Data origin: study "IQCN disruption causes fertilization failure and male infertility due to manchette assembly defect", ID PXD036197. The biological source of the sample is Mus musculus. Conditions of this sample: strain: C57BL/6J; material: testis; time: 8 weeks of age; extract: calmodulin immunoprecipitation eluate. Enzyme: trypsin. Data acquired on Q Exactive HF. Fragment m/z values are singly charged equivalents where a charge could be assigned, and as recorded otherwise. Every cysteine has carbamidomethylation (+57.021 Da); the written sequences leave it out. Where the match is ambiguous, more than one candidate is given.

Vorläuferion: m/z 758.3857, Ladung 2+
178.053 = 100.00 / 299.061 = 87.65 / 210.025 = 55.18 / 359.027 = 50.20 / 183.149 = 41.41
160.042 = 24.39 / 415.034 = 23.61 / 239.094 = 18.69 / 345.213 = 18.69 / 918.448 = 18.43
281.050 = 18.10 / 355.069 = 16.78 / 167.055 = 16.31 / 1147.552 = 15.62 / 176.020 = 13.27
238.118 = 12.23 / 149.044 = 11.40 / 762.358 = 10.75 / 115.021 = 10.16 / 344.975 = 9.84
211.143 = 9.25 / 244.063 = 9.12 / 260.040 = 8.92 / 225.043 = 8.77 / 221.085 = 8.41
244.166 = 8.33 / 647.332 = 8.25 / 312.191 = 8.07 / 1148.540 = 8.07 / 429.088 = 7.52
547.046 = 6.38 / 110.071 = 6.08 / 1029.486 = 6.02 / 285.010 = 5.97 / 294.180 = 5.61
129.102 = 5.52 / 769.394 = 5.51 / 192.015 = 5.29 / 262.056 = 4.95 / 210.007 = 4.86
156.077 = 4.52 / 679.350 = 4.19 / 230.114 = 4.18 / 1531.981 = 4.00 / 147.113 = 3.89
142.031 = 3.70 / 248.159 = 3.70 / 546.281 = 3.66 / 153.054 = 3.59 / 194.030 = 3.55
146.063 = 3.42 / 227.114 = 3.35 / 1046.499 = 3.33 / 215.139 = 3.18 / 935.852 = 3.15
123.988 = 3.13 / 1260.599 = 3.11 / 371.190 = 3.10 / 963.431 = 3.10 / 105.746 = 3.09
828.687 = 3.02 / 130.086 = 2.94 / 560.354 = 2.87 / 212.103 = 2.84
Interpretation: GTPITQGVDTSNPTK [0.90]
Modified residues: none; Elemental formula: C63H106N18O25; Monoisotopic mass: 1514.7577 Da; Mass error: -0.5 ppm; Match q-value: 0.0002; Precursor neutral mass: 1514.757 Da
Peak identities: 129.102 is y1-18 | 130.086 is y1-17 | 147.113 is y1 | 238.118 is b3-18 | 248.159 is y2 | 345.213 is y3 | 546.281 is y5 | 647.332 is y6 | 679.350 is y13^2 | 762.358 is y7 | 918.448 is y9 | 1029.486 is y10-17 | 1046.499 is y10 | 1147.552 is y11